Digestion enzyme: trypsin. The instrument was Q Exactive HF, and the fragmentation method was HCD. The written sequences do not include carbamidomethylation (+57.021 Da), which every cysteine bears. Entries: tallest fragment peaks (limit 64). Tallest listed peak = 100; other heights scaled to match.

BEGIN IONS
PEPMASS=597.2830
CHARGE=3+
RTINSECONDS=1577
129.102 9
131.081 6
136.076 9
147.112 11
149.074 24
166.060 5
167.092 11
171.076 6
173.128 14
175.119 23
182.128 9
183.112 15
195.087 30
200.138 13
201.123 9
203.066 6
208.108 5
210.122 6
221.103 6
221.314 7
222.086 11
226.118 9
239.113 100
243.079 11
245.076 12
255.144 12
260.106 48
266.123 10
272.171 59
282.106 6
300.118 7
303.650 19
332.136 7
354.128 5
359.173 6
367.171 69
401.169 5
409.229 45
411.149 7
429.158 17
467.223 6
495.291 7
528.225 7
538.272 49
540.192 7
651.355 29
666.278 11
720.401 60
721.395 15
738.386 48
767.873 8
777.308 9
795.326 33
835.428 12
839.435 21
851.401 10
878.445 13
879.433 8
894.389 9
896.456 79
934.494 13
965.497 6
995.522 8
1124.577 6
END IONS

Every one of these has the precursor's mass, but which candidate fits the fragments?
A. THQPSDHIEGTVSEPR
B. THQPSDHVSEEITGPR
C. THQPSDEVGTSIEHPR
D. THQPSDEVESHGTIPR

C; THQPSDEVGTSIEHPR. Count of matched b and y ions: 6 for A, 6 for B, 15 for C and 10 for D.

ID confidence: 99%
Peak labels: 239.113 -> b(2) | 896.456 -> y(8) | 367.171 -> b(3) | 272.171 -> y(2) | 538.272 -> y(4) | 738.386 -> y(6) | 409.229 -> y(3) | 795.326 -> b(7) | 651.355 -> y(5) | 175.119 -> y(1) | 839.435 -> y(7) | 429.158 -> int. PSDE | 183.112 -> int. SI-H2O | 173.128 -> int. SI-CO | 878.445 -> y(8)-H2O | 255.144 -> y(2)-NH3 | 245.076 -> int. DE | 666.278 -> b(6) | 266.123 -> int. HQ | 201.123 -> int. SI | 894.389 -> b(8) | 226.118 -> int. QP | 777.308 -> b(7)-H2O | 995.522 -> y(9) | 879.433 -> y(8)-NH3 | 300.118 -> int. PSD | 528.225 -> int. PSDEV | 221.103 -> b(2)-H2O | 282.106 -> int. PSD-H2O | 203.066 -> int. SD | 467.223 -> int. SIEH | 1124.577 -> y(10)